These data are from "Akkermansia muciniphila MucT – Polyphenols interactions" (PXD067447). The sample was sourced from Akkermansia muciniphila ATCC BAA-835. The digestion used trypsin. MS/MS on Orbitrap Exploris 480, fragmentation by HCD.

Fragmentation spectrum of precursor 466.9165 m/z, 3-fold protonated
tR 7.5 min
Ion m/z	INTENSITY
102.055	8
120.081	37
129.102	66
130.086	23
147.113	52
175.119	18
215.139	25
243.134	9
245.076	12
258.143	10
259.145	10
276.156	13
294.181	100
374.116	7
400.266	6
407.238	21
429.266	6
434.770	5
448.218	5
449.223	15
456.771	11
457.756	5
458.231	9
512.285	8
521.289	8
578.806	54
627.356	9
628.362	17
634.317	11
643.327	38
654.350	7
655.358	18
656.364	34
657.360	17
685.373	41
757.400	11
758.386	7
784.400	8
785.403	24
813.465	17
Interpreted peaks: 175.12: y1 +R | 400.27: y3 +PK | 685.37: y7 | 813.47: y8 +K | 407.24: y8^2 | 456.77: y9^2 +V | 521.29: y10^2 +E | 578.81: y11^2 +D | 643.33: y12^2 +E | 243.13: b2 +LE | 512.29: y10-18^2 | 634.32: y12-18^2 | 215.14: a2 | 374.12: int. EDE | 102.06: imm(E)
Rank 1: LEDEVKGGGNPKR (99%)
Chemical formula: C58H99N19O21
Theoretical neutral mass: 1397.7263 Da
Precursor mass error: +1.0 ppm
Intensity explained: 35%
Cleavages seen: 8 of 12
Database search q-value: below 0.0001
Residues whose order the peaks leave open: G7-N10, P11-K12